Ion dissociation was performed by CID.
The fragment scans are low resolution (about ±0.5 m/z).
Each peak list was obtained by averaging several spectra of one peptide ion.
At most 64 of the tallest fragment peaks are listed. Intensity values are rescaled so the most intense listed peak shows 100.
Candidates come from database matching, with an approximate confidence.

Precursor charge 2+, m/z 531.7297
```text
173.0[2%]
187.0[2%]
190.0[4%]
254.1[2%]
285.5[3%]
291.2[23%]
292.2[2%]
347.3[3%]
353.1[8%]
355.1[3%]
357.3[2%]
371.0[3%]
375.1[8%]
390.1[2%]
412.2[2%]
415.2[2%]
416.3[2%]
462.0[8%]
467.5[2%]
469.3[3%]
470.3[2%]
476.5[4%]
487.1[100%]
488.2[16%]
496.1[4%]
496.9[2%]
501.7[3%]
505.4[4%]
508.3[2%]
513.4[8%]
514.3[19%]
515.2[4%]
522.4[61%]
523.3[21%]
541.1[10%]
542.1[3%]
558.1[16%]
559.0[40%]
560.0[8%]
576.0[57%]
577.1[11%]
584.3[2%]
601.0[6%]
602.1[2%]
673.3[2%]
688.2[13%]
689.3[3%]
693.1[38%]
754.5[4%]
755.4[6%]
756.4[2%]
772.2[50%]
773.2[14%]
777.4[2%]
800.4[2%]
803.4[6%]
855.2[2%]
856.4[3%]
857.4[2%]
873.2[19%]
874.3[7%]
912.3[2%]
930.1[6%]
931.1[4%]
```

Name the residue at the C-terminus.
Asparagine [N].

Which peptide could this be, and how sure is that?
GMGESNPVTGN (confidence 0.99)

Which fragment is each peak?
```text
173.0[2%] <?>
187.0[2%] <?>
190.0[4%] <y2>
254.1[2%] <?>
285.5[3%] <?>
291.2[23%] <?>
292.2[2%] <?>
347.3[3%] <?>
353.1[8%] <?>
355.1[3%] <?>
357.3[2%] <?>
371.0[3%] <?>
375.1[8%] <b4>
390.1[2%] <y4>
412.2[2%] <?>
415.2[2%] <?>
416.3[2%] <?>
462.0[8%] <b5>
467.5[2%] <?>
469.3[3%] <?>
470.3[2%] <?>
476.5[4%] <?>
487.1[100%] <y5>
488.2[16%] <y5 M+1>
496.1[4%] <?>
496.9[2%] <?>
501.7[3%] <?>
505.4[4%] <?>
508.3[2%] <?>
513.4[8%] <?>
514.3[19%] <?>
515.2[4%] <?>
522.4[61%] <parent-H2O²⁺>
523.3[21%] <?>
541.1[10%] <?>
542.1[3%] <?>
558.1[16%] <b6-H2O>
559.0[40%] <b6-NH3>
560.0[8%] <b6-NH3 M+1>
576.0[57%] <b6>
577.1[11%] <b6 M+1>
584.3[2%] <?>
601.0[6%] <?>
602.1[2%] <?>
673.3[2%] <?>
688.2[13%] <y7>
689.3[3%] <y7 M+1>
693.1[38%] <?>
754.5[4%] <?>
755.4[6%] <?>
756.4[2%] <?>
772.2[50%] <b8>
773.2[14%] <b8 M+1>
777.4[2%] <?>
800.4[2%] <?>
803.4[6%] <?>
855.2[2%] <?>
856.4[3%] <?>
857.4[2%] <?>
873.2[19%] <b9>
874.3[7%] <?>
912.3[2%] <?>
930.1[6%] <?>
931.1[4%] <?>
```

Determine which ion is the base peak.
For m/z 487.1, the assignment is y5: the last 5 residues (PVTGN), charge 1+.

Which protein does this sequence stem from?
Outer membrane protein A (ompA, P0A910), residues 299 to 309.

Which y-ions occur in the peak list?
y2, y4, y5 and y7.